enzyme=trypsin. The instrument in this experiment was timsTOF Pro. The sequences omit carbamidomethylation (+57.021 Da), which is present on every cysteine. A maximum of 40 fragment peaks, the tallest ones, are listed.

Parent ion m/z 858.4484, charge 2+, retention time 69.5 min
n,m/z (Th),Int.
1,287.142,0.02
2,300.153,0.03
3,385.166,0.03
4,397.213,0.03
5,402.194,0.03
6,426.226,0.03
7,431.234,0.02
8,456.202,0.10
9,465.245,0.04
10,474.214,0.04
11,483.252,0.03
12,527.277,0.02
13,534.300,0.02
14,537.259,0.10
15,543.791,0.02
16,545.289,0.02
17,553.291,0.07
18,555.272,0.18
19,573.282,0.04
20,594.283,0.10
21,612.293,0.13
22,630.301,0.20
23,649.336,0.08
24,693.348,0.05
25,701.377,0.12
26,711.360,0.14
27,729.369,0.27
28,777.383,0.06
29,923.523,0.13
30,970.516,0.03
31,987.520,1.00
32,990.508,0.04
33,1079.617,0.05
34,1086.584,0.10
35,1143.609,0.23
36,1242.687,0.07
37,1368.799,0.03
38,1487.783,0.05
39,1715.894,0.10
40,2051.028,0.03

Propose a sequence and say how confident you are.
EVASSVGVPLQDLM[+15.9949]VR - firm

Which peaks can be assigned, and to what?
{"534.300": "y4", "649.336": "y5", "777.383": "y6", "987.520": "y8", "1086.584": "y9", "543.791": "y9^2", "1143.609": "y10", "1242.687": "y11", "1487.783": "y14", "300.153": "b3", "474.214": "b5", "573.282": "b6", "630.301": "b7", "729.369": "b8", "923.523": "y8-CH4SO", "1079.617": "y10-CH4SO", "456.202": "b5-H2O", "555.272": "b6-H2O", "612.293": "b7-H2O", "711.360": "b8-H2O", "545.289": "a6", "701.377": "a8", "1715.894": "precursor"}

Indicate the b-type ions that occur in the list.
b3, b5, b6, b7 and b8.